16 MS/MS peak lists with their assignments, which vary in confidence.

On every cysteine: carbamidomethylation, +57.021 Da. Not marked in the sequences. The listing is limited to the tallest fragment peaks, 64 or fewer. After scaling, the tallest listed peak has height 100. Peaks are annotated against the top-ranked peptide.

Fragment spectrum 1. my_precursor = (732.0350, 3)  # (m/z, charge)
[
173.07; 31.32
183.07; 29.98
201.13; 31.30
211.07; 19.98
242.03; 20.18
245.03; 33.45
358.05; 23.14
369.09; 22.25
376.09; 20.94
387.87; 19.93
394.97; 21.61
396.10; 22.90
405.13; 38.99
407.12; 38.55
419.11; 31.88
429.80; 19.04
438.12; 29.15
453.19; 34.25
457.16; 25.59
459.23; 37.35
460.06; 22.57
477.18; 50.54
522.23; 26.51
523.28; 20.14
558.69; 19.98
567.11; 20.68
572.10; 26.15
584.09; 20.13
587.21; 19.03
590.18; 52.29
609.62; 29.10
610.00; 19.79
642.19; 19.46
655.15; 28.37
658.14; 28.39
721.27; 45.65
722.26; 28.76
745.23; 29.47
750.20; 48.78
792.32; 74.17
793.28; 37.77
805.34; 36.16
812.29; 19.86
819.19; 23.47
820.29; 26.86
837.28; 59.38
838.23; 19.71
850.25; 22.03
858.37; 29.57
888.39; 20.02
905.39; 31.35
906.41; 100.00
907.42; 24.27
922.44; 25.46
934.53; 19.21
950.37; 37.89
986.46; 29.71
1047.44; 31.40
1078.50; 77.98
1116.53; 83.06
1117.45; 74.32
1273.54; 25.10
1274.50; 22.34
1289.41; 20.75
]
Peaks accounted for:
242.03,a3+
453.19,y8++
459.23,y4-H2O+
477.18,y4+
590.18,y5+
609.62,b11++
721.27,y6+
792.32,y7+
793.28,y7+ 13C
888.39,y8-NH3+
905.39,y8+
1047.44,y10+
1273.54,y12+
1274.50,y12+ 13C
1289.41,b12+
Proposed peptide: VGIYM[+15.9949]PMIPEAAIAMLACAR (55%) or VGIYMPM[+15.9949]IPEAAIAMLACAR (30%)
Protein's organism: Trichodesmium erythraeum

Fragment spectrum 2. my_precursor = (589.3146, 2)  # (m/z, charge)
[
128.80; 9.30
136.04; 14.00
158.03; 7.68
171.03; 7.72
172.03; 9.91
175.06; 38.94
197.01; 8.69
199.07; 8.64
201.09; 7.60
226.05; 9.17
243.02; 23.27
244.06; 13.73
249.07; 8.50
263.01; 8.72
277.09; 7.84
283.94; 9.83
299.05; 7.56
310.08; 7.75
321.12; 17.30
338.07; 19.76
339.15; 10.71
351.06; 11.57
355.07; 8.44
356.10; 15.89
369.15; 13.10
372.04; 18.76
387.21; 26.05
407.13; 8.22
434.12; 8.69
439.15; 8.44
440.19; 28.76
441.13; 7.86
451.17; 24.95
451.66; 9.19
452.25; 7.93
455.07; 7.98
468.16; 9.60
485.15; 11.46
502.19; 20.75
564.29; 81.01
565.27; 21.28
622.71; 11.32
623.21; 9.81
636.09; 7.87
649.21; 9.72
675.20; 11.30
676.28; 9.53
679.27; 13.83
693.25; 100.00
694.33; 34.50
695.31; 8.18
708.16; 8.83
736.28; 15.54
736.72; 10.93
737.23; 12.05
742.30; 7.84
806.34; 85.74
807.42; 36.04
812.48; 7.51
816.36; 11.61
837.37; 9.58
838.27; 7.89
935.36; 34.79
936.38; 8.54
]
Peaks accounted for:
136.04,immonium Y
158.03,y1-NH3+
175.06,y1+
226.05,b3-NH3+
243.02,b3+
338.07,y2+
355.07,b4-NH3+
372.04,b4+
434.12,y3-NH3+
451.17,y3+
468.16,b5-NH3+ or y7++
485.15,b5+
564.29,y4+
565.27,y4+ 13C
693.25,y5+
694.33,y5+ 13C
806.34,y6+
807.42,y6+ 13C
812.48,a8+
935.36,y7+
936.38,y7+ 13C
Proposed peptide: AGNELELLYR (99%)
Formula: C52H84N14O17
Bonds covered: 7 of 9
Protein's organism: Trichodesmium erythraeum

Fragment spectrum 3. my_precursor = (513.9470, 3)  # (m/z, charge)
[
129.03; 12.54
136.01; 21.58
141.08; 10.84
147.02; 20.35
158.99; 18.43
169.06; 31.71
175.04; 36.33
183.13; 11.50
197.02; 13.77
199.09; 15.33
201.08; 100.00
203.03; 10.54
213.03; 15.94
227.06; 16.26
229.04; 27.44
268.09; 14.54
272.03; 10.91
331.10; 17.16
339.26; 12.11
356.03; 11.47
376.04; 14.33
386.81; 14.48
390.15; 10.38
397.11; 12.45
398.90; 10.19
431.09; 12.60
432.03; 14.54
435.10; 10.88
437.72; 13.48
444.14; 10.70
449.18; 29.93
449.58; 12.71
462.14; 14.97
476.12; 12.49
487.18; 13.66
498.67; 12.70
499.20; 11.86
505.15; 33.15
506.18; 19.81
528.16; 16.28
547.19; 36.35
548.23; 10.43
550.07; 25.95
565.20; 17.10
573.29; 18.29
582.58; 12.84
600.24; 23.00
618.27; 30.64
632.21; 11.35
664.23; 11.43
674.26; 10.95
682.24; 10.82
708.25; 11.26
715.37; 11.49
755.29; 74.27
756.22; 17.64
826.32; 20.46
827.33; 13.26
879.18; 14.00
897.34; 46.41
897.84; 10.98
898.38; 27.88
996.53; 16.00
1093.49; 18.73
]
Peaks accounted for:
175.04,y1+
201.08,a2+
229.04,b2+
331.10,y3+
376.04,b3+
449.18,y9++
462.14,b9++
487.18,y5-H2O+
498.67,y10++
505.15,y5+
547.19,y11++
600.24,y6-H2O+
618.27,y6+
674.26,b14-H2O++
755.29,y7+
756.22,y7+ 13C
826.32,y8+
827.33,y8+ 13C
897.34,y9+
996.53,y10+
1093.49,y11+
Proposed peptide: DIFAPVAAHISSGVR (99%)
Formula: C69H110N20O20
Bonds covered: 11 of 14
Protein's organism: Trichodesmium erythraeum

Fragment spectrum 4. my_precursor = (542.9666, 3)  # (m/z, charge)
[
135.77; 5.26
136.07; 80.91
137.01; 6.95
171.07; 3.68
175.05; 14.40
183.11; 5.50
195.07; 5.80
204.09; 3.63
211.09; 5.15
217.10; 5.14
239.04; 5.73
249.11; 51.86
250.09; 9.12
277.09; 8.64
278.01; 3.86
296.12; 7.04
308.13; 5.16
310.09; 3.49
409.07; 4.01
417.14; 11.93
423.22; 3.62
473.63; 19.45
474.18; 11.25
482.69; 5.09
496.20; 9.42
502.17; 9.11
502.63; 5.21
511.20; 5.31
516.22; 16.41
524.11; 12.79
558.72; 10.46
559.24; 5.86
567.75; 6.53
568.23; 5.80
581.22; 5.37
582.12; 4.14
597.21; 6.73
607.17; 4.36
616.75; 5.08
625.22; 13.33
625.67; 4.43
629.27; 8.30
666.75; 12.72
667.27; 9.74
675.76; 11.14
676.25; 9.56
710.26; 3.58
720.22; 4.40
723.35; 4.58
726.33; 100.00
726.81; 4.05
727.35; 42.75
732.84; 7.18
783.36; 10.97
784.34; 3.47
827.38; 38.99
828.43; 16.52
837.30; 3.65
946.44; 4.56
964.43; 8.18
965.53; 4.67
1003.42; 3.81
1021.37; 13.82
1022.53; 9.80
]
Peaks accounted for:
136.07,immonium Y
175.05,y1+
249.11,a2+
277.09,b2+
417.14,y3+
473.63,y8-H2O++
482.69,y8++
502.17,y9-H2O++
511.20,y9++
516.22,y4+
558.72,y10-H2O++
567.75,y10++
625.22,y11++
629.27,y5+
666.75,y12-H2O++
675.76,y12++
726.33,y6+
726.81,b13++
827.38,y7+
828.43,y7+ 13C
946.44,y8-H2O+
964.43,y8+
965.53,y8+ 13C
1021.37,y9+
1022.53,y9+ 13C
Proposed peptide: YLTDLGHTPIVLER (99%)
Formula: C74H119N19O22
Bonds covered: 11 of 13
Protein's organism: Trichodesmium erythraeum

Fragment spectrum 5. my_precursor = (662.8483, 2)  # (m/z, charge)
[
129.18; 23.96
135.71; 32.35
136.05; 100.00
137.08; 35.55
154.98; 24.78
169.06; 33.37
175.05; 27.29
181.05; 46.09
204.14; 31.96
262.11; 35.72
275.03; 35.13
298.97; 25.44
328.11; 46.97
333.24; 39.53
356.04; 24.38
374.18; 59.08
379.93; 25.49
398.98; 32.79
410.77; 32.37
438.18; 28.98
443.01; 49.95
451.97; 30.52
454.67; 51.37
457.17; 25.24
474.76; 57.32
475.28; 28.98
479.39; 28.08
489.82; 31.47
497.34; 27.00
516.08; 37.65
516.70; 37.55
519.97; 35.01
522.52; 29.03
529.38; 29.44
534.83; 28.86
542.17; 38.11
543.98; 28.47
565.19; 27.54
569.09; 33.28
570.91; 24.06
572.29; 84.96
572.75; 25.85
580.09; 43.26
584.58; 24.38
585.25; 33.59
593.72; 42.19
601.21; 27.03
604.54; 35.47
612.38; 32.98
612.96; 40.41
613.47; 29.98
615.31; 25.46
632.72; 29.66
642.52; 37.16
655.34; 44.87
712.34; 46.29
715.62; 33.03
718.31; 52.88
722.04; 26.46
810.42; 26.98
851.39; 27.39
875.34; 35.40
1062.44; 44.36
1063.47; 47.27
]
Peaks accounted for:
204.14,y2+
275.03,y3+ or b2-NH3+
328.11,y7++
374.18,y4+
438.18,y9++
655.34,y7+
712.34,y8+
875.34,y9+
Proposed peptide: YQGTYGPAIVAGK (98%)
Formula: C61H93N15O18
Bonds covered: 5 of 12
Protein's organism: Trichodesmium erythraeum

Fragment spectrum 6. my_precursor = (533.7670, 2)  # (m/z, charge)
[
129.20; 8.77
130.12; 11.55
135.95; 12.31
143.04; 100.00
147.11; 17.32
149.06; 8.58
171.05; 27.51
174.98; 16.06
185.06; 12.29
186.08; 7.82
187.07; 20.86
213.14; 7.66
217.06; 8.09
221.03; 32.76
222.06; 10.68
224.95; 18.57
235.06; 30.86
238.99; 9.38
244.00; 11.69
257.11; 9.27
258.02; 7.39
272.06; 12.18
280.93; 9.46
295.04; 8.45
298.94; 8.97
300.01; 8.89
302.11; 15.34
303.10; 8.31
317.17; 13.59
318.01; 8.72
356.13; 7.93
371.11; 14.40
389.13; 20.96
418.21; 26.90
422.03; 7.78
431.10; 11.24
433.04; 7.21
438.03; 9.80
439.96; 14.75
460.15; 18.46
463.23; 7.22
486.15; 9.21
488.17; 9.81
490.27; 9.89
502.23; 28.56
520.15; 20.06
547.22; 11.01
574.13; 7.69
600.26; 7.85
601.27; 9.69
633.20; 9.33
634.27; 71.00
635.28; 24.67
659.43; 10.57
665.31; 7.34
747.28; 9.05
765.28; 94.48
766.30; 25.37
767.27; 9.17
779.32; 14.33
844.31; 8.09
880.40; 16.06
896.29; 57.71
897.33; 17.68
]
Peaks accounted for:
143.04,a2+
147.11,y1+
171.05,b2+
302.11,b3+
317.17,y3+
418.21,y4+
433.04,b4+
502.23,b5-H2O+
520.15,b5+
547.22,y5+
634.27,y6+
635.28,y6+ 13C
747.28,y7-H2O+
765.28,y7+
766.30,y7+ 13C
896.29,y8+
897.33,y8+ 13C
Proposed peptide: GIMMSETAVK (99%)
Formula: C44H79N11O15S2
Bonds covered: 7 of 9
Protein's organism: Trichodesmium erythraeum

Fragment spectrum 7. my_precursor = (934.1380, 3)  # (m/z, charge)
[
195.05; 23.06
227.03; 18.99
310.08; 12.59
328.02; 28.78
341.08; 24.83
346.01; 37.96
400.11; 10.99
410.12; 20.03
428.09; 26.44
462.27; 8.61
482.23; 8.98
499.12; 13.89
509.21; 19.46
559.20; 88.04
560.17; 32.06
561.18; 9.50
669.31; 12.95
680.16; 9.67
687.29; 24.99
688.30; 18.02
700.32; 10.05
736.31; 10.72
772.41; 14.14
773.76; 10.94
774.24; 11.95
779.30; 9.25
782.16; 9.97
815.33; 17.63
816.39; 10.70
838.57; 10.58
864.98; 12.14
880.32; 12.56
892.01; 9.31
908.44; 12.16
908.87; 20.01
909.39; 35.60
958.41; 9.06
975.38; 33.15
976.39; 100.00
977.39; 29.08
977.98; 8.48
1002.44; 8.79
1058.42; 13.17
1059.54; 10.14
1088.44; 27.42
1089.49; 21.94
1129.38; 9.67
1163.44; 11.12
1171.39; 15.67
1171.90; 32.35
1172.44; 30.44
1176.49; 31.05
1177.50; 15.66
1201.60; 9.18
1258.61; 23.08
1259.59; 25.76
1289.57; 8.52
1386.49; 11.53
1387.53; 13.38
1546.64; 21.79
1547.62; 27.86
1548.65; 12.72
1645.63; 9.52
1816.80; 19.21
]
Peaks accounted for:
328.02,b3-H2O+
346.01,b3+
400.11,b7++
462.27,y4+
559.20,y5+
560.17,y5+ 13C
669.31,y6-H2O+
687.29,y6+
774.24,y13++
782.16,b7-NH3+
815.33,y7+
816.39,y7+ 13C
880.32,y15++
908.87,y16++
958.41,y8-NH3+ or y17++
975.38,y8+
1058.42,y19++
1088.44,y9+
1089.49,y9+ 13C
1171.90,y21++
1201.60,y10+
1258.61,y11+
1546.64,y13+
1645.63,y14+
Proposed peptide: ETDLPENSVGLVCQGLICQKPSLSR (99%)
Formula: C117H198N34O41S2
Bonds covered: 16 of 24
Protein's organism: Trichodesmium erythraeum

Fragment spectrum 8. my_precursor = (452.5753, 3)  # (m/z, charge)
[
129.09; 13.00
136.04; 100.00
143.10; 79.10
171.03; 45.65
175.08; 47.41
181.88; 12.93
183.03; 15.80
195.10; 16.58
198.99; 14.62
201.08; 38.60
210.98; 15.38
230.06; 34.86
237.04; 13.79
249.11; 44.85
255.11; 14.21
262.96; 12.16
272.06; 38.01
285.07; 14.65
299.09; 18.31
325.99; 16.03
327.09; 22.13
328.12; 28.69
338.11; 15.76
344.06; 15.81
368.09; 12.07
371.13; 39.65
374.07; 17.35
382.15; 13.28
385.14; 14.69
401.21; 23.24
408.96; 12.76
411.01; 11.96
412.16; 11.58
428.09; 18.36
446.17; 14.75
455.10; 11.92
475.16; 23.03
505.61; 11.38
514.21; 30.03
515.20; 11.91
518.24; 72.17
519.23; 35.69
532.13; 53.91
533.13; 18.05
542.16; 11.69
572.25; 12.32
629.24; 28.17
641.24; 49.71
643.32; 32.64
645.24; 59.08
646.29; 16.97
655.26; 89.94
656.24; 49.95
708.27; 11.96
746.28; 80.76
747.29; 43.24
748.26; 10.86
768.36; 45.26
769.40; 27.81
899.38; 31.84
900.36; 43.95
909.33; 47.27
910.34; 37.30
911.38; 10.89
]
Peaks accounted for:
136.04,immonium Y
143.10,a2+
171.03,b2+
175.08,y1+
338.11,y2+
374.07,y6++
455.10,y7++
475.16,y3+
514.21,y4-H2O+
532.13,y4+
533.13,y4+ 13C
643.32,y10++
645.24,y5+
646.29,y5+ 13C
746.28,y6+
747.29,y6+ 13C
909.33,y7+
Proposed peptide: AVLYYTLGHYR (99%)
Formula: C65H94N16O16
Bonds covered: 9 of 10
Protein's organism: Trichodesmium erythraeum

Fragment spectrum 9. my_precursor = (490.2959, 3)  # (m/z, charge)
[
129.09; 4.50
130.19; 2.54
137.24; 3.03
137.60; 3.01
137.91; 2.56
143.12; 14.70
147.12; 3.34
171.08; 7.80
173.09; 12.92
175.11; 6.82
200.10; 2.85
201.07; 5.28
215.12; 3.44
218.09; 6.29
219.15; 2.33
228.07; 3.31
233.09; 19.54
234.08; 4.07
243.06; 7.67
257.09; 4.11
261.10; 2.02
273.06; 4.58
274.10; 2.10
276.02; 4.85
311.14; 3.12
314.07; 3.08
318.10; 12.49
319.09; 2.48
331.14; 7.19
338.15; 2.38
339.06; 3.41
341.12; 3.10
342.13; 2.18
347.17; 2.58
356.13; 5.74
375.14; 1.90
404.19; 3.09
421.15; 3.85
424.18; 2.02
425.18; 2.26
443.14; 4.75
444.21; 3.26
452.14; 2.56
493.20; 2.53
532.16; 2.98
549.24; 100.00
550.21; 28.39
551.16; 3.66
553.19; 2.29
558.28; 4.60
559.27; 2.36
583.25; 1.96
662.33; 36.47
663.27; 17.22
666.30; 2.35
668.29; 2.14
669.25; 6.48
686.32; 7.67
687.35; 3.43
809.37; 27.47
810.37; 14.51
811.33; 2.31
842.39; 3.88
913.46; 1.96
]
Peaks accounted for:
147.12,y1+
173.09,a2+
200.10,y2-H2O+
218.09,y2+
331.14,y3+
425.18,b4-H2O+
443.14,b4+
558.28,y5+
662.33,b13++
666.30,b7-H2O+
668.29,y6-H2O+
686.32,y6+
687.35,y6+ 13C
842.39,y8+
913.46,y9+
Proposed peptide: TVLELAGVQNILAK (90%)
Formula: C66H117N17O20
Bonds covered: 8 of 13
Protein's organism: Trichodesmium erythraeum

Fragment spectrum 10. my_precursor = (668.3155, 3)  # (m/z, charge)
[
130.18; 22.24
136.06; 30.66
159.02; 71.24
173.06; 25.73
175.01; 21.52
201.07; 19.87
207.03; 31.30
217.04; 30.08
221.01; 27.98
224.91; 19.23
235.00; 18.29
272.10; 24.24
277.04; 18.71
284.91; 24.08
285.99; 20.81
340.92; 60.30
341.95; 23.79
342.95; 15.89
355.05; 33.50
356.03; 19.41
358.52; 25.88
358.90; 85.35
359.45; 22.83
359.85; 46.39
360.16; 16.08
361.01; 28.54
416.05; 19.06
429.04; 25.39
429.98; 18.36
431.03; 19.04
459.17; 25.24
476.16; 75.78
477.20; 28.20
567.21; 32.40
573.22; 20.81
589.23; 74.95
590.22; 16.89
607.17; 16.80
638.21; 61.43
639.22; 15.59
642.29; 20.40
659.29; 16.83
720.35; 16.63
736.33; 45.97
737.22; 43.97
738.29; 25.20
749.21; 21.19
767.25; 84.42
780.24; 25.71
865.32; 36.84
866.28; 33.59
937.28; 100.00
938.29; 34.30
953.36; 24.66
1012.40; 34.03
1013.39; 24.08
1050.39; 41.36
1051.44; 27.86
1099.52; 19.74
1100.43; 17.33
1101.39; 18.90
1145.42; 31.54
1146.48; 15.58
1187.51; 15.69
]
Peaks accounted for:
136.06,immonium Y
159.02,immonium W
175.01,y1+
567.21,y5+
638.21,y6+
639.22,y6+ 13C
642.29,b5-NH3+
659.29,b5+
720.35,y12-H2O++
749.21,y7-H2O+
767.25,y7+
937.28,b7+
938.29,b7+ 13C
953.36,y8+
1050.39,b8+
1051.44,b8+ 13C
Proposed peptide: EREMIYDLWEAATGYR (99%)
Formula: C89H131N23O28S
Bonds covered: 7 of 15
Protein's organism: Trichodesmium erythraeum

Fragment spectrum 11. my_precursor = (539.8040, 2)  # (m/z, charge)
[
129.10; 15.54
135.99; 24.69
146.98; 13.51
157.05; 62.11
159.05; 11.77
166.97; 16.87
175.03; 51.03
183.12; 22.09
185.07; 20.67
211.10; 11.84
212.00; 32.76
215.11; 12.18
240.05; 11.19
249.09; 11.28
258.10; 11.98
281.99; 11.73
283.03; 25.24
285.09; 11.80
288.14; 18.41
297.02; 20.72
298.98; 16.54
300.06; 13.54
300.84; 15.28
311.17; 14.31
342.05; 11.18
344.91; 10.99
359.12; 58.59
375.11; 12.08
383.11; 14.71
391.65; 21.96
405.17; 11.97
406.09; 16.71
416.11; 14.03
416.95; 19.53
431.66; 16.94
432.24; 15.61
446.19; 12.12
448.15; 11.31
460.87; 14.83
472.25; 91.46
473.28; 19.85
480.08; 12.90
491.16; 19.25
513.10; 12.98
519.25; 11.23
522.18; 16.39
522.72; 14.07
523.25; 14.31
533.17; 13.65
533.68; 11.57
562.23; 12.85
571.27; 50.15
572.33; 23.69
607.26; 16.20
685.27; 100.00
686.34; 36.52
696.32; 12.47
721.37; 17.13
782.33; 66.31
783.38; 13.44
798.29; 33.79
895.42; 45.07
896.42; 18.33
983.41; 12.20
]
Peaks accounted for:
157.05,y1-H2O+
175.03,y1+
183.12,b2+
288.14,y2+
297.02,b3+
359.12,y3+
391.65,y7++
472.25,y4+
473.28,y4+ 13C
491.16,b5-NH3+
571.27,y5+
572.33,y5+ 13C
607.26,b6+
685.27,y6+
686.34,y6+ 13C
782.33,y7+
783.38,y7+ 13C
896.42,y8+
Proposed peptide: [-17.0265]-QANPNVLALR (99%)
Formula: C47H79N15O14
Bonds covered: 8 of 9
Protein's organism: Trichodesmium erythraeum

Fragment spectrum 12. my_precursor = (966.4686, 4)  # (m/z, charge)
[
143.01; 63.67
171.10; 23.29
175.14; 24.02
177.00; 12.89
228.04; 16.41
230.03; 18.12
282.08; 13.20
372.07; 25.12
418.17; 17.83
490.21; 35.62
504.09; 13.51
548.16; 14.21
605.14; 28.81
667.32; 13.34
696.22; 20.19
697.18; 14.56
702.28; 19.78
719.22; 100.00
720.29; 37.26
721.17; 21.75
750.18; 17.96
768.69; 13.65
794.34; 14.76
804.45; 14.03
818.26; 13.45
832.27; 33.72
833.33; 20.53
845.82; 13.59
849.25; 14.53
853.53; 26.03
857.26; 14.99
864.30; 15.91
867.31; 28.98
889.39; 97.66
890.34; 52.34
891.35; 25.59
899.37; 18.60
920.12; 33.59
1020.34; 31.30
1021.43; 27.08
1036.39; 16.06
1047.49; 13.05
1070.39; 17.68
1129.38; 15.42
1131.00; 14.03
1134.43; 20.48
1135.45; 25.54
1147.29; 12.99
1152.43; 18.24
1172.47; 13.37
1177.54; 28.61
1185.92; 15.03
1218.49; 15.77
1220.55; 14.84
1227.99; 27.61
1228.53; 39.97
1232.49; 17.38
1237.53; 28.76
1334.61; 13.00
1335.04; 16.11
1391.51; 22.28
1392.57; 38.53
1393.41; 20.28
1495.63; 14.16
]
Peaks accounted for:
143.01,a2+
171.10,b2+
175.14,y1+
228.04,b3+
490.21,y4+
504.09,b5+
605.14,y5+
696.22,y12++
702.28,y6-NH3+
719.22,y6+
720.29,y6+ 13C
832.27,y7+
833.33,y7+ 13C
857.26,y24+++ or b25+++
889.39,y8+
890.34,y8+ 13C
1020.34,y9+
1129.38,b22++
1134.43,y10+
1172.47,y22++
1185.92,b23++
1228.53,y23++
1391.51,y12+
Proposed peptide: AVGFEDSDFTKPIIGVANAHSTITPCNMGINDLAMR (99%)
Formula: C166H264N46O54S3
Bonds covered: 16 of 35
Protein's organism: Trichodesmium erythraeum

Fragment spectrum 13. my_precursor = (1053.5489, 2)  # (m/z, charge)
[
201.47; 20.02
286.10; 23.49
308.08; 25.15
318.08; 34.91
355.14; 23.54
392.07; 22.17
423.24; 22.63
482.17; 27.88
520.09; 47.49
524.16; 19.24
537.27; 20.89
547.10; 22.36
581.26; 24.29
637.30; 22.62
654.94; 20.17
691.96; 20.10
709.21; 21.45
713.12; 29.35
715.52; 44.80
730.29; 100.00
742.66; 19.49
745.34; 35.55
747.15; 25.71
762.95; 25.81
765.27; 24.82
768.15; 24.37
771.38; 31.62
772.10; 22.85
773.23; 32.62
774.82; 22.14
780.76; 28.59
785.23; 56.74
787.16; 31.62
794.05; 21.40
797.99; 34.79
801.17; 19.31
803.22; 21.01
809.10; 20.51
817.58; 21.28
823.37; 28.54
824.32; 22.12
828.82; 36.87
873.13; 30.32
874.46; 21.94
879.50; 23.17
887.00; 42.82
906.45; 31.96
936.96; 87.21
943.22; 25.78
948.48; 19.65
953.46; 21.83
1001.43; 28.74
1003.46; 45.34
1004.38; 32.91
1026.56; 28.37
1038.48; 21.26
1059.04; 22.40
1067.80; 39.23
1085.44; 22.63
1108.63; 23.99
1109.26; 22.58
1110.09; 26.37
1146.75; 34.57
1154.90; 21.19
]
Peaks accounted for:
318.08,y3+
520.09,y5+
730.29,y7+
771.38,a8+
797.99,y15++
1003.46,y9-H2O+
1004.38,y9-H2O+ 13C
1085.44,b11+
Proposed peptide: IIEGVTVSQGTYQPIAMNGK (90%)
Formula: C92H152N24O30S
Bonds covered: 5 of 19
Protein's organism: Trichodesmium erythraeum

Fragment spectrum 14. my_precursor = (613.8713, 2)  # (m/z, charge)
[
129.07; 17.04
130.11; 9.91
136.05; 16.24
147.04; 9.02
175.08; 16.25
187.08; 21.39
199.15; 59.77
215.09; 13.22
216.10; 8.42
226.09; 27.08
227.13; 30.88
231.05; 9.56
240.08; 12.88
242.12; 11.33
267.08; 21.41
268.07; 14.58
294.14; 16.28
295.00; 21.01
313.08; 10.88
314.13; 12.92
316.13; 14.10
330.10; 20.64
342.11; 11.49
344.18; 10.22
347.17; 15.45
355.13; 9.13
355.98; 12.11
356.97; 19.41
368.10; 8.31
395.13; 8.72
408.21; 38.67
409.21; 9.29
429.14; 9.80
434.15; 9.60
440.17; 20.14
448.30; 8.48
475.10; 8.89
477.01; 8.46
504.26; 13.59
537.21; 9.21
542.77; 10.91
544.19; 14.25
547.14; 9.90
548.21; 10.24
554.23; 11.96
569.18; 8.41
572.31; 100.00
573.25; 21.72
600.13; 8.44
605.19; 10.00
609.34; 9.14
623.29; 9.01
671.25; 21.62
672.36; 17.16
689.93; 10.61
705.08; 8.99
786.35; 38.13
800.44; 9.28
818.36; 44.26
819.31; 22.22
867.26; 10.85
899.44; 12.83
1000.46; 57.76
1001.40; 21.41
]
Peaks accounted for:
129.07,y1-H2O+
147.04,y1+
199.15,a2+
227.13,b2+
242.12,y2-H2O+
330.10,y3-NH3+
347.17,y3+
475.10,y4+
554.23,y5-H2O+
572.31,y5+
573.25,y5+ 13C
671.25,y6+
786.35,y7+
899.44,y8+
1000.46,y9+
1001.40,y9+ 13C
Proposed peptide: IITLDVPQSLK (99%)
Formula: C56H99N13O17
Bonds covered: 8 of 10
Protein's organism: Trichodesmium erythraeum

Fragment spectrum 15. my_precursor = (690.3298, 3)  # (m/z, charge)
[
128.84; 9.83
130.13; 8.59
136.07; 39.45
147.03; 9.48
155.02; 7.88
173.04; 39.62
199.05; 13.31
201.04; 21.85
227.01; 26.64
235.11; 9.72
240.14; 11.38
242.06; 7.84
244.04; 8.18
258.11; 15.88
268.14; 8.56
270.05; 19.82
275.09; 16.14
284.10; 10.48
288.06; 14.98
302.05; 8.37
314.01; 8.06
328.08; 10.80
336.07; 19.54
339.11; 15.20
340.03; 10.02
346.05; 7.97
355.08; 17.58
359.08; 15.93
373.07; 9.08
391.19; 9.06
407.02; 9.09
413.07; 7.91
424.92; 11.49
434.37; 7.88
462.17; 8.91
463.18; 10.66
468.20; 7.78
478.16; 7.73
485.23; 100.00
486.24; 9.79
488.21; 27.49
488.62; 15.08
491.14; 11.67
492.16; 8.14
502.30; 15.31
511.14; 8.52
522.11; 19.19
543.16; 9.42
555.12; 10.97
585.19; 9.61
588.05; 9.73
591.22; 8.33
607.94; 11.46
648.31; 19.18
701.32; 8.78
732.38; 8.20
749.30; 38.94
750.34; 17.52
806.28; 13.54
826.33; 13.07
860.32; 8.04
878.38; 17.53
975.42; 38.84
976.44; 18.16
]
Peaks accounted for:
136.07,immonium Y
147.03,y1+
173.04,a2+
201.04,b2+
258.11,y2-NH3+
270.05,b3-H2O+
275.09,y2+
288.06,b3+
468.20,y4-NH3+
485.23,y4+
486.24,y4+ 13C
488.21,y8++
502.30,b5+
648.31,y5+
749.30,y6+
750.34,y6+ 13C
878.38,y7+
975.42,y8+
976.44,y8+ 13C
Proposed peptide: AESITAYGDADPETYPLQK (99%)
Formula: C91H137N21O34
Bonds covered: 10 of 18
Protein's organism: Trichodesmium erythraeum

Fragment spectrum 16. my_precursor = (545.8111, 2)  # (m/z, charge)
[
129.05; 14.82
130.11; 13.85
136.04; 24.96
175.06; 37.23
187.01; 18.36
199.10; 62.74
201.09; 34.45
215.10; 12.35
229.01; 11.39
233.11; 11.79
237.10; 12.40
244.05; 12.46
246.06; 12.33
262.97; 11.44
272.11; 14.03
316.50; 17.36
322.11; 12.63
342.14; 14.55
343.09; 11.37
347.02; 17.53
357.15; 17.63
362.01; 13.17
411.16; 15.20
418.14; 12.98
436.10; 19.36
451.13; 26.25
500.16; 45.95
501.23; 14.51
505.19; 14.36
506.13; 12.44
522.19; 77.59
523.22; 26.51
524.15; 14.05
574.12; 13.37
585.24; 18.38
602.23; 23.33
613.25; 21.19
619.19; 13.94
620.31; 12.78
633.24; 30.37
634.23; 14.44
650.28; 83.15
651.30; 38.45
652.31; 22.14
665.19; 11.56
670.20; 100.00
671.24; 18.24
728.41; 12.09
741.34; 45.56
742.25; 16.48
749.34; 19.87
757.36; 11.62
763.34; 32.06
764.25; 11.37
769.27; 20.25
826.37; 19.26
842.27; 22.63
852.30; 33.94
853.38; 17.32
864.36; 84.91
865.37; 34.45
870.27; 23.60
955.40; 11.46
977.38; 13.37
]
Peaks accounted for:
129.05,y1-H2O+
199.10,a2+
229.01,y2-NH3+
246.06,y2+
342.14,b3+
357.15,y3-H2O+
602.23,y5+ or b5+
749.34,y6+
864.36,y7+
865.37,y7+ 13C
977.38,y8+
Proposed peptide: LIDFINEVK (90%)
Formula: C51H83N11O15
Bonds covered: 4 of 8
Protein's organism: Trichodesmium erythraeum

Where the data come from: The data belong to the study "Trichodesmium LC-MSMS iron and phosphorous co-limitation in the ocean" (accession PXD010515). The specimen is from Trichodesmium erythraeum IMS101. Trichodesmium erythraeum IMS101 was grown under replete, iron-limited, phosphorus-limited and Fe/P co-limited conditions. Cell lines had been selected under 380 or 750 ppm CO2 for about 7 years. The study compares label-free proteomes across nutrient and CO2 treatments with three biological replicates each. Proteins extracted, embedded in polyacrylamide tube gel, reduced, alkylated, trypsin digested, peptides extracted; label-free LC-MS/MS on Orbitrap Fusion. The sample: strain: IMS101. The digestion used trypsin. Analysis was carried out on Orbitrap Fusion. Fragments were measured at unit resolution, so match them within 0.5 m/z.